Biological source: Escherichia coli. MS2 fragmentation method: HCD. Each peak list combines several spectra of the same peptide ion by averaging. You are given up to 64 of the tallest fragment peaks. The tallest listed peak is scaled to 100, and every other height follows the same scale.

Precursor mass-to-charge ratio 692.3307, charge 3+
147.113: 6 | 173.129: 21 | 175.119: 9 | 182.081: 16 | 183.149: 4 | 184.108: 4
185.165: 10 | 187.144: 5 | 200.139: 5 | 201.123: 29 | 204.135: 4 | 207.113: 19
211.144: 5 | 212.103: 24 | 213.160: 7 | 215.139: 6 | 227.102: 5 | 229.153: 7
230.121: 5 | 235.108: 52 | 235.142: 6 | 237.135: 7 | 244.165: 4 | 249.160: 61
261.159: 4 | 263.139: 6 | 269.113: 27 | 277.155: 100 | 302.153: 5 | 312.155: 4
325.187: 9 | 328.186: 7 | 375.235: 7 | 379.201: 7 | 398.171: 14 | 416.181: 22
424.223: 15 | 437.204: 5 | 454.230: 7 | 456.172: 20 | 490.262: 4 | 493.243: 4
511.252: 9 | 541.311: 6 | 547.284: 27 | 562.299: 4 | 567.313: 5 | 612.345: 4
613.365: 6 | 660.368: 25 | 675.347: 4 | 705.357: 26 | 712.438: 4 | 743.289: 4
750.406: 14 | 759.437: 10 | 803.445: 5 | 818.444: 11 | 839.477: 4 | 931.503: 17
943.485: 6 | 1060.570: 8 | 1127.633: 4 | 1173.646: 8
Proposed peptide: VEVETPEEN(ox)TGDVIGDLSR
Estimated confidence: fairly high
Explained intensity: 15% | Cleavages seen: 7 of 18 | From protein: Elongation factor G (fusA, P0A6M8) | Residues: 619-637 | Protein's organism: Escherichia coli
Explained peaks: 175.119 y1, 201.123 a2, 328.186 b3, 375.235 y3, 490.262 y4, 547.284 y5, 660.368 y6, 759.437 y7